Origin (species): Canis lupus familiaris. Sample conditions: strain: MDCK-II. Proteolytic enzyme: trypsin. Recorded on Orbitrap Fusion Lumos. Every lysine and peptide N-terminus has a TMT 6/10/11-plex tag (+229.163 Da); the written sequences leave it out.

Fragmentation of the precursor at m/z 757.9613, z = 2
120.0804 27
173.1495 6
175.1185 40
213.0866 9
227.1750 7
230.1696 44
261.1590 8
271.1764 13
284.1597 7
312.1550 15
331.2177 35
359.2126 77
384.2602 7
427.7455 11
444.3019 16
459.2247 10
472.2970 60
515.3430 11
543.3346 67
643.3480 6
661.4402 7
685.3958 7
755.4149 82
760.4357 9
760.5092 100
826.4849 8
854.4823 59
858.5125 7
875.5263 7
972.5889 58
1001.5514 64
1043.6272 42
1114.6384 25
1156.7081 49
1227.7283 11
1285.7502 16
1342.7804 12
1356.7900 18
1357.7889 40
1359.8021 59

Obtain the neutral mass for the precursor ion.
With 1.00728 as the proton mass, (m/z − 1.00728) × 2 = 1513.908 Da.

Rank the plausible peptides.
ELAPDVFLLIR
Assignment confidence: high, 99%

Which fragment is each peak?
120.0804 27 imm(F)
173.1495 6 n/a
175.1185 40 y1
213.0866 9 int. PD
227.1750 7 int. LL
230.1696 44 tag ion
261.1590 8 int. FL
271.1764 13 y2-17
284.1597 7 n/a
312.1550 15 int. PDV
331.2177 35 n/a
359.2126 77 b1
384.2602 7 y3-17
427.7455 11 n/a
444.3019 16 a2
459.2247 10 int. PDVF
472.2970 60 b2
515.3430 11 a3
543.3346 67 b3
643.3480 6 n/a
661.4402 7 y5
685.3958 7 int. PDVFLL
755.4149 82 b5
760.4357 9 n/a
760.5092 100 y6
826.4849 8 a6
854.4823 59 b6
858.5125 7 y7-17
875.5263 7 n/a
972.5889 58 y8
1001.5514 64 b7
1043.6272 42 y9
1114.6384 25 b8
1156.7081 49 y10
1227.7283 11 b9
1285.7502 16 n/a
1342.7804 12 n/a
1356.7900 18 n/a
1357.7889 40 n/a
1359.8021 59 n/a

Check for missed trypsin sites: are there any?
Zero.

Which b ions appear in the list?
b1, b2, b3, b5, b6, b7, b8 and b9.